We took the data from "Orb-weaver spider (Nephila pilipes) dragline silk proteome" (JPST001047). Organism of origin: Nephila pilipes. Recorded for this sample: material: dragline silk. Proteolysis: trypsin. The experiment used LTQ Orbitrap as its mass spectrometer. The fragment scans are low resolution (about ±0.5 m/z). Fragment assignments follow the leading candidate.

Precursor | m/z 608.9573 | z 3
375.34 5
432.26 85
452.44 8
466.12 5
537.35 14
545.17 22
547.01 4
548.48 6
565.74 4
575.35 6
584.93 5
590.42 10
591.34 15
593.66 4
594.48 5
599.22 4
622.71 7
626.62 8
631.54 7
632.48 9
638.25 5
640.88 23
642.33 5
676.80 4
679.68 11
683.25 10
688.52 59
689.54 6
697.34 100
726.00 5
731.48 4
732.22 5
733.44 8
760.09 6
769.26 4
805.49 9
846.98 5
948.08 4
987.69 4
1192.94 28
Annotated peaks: 375.34 is y(3) | 432.26 is y(4) | 537.35 is y(16)^3 | 545.17 is y(5) | 547.01 is b(11)^2 | 640.88 is b(13)^2 | 688.52 is b(14)-H2O^2 | 697.34 is b(14)^2 | 726.00 is b(15)^2 | 732.22 is y(15)^2 | 733.44 is y(7) | 769.26 is b(16)^2 | 805.49 is y(16)^2 | 846.98 is y(17)-H2O^2
Sequence: NTM(ox)DGGKDLGSGMLGSLR (prob. 0.99)
Mods: oxidation on M3
Theoretical neutral mass: 1823.8506 Da
Explained intensity: 65%
Bond coverage: 7 of 17
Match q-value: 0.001
Protein: Uncharacterized protein (NPIL_72661, A0A8X6MMH5)
Protein's organism: Nephila pilipes
Precursor neutral mass: 1823.850 Da
Order not shown by the fragments: N1-T2, D4-S11, G12-M13, L17-R18